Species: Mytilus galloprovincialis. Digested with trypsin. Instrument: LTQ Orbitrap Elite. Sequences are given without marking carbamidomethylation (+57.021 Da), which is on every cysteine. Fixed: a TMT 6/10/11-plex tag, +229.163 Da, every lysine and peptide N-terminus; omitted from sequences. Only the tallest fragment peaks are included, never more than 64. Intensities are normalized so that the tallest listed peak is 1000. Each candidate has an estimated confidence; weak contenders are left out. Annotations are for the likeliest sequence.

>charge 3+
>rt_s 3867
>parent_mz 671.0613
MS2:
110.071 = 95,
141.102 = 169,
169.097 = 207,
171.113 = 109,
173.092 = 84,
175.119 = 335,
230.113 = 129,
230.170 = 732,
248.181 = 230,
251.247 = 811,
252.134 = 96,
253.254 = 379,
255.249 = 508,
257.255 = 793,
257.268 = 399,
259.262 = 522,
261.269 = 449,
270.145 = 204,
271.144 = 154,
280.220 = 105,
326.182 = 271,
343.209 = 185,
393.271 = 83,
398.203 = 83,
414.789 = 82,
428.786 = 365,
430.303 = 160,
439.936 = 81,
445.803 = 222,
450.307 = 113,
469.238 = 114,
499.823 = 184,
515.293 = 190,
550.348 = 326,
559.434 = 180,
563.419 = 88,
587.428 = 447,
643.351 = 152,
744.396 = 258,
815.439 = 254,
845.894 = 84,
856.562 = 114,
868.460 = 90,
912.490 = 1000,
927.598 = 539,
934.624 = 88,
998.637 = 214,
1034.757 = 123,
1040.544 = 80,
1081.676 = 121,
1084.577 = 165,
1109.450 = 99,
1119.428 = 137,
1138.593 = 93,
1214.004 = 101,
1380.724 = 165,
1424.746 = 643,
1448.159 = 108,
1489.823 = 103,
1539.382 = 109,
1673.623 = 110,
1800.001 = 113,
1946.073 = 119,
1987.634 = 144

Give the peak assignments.
y1 +R 175.12
y3 +PA 343.21
y5 +AT 515.29
y6 +Q 643.35
y7 +T 744.40
y8 +A 815.44
y9 +P 912.49
y11 +AT 1084.58
y15 1424.75
b1 +K 587.43
b3^2 +PT 393.27
b4 +A 856.56
b4^2 428.79
b5 +A 927.60
b6 +A 998.64
b6^2 499.82
b7^2 +T 550.35
y3-NH3 326.18
y12-NH3 1138.59
b7-H2O 1081.68
a1 559.43
internal-PA-CO 141.10
internal-PA 169.10
internal-TA 173.09
internal-TQ 230.11
internal-PTA-H2O 252.13
internal-PTA 270.15
internal-PATQ 398.20
internal-PATQA 469.24
whole tag 230.17

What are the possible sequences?
KPTAAATPATQATPAR
Assignment confidence: confident

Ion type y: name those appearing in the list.
y1, y3, y5, y6, y7, y8, y9, y11 and y15.

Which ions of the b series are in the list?
b1, b3, b4, b5, b6 and b7.